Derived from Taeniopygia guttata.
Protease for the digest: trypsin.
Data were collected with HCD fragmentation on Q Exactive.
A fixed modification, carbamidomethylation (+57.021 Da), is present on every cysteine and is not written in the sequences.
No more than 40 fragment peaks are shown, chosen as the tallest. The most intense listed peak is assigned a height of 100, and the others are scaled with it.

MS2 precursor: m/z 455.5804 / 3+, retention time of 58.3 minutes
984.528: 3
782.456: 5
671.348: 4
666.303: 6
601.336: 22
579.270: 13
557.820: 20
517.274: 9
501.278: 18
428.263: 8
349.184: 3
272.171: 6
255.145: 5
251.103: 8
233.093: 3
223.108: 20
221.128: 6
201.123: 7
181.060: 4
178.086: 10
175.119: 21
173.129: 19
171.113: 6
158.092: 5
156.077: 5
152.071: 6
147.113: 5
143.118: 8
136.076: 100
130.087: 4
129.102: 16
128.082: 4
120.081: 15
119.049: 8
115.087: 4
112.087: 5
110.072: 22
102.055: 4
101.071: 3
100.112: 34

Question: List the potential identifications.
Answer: YSLGSALRPSSAR - almost certain

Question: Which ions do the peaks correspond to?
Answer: 136.076 imm(Y); 601.336 y12^2; 175.119 y1; 557.820 y11^2; 223.108 a2; 173.129 int(SL-28); 501.278 y10^2; 517.274 y5; 428.263 int(SALR); 251.103 b2; 143.118 int(LG-28); 201.123 int(SL); 171.113 int(LG); 158.092 y1-17; 112.087 imm(R-17); 233.093 b2-18; 984.528 y10-17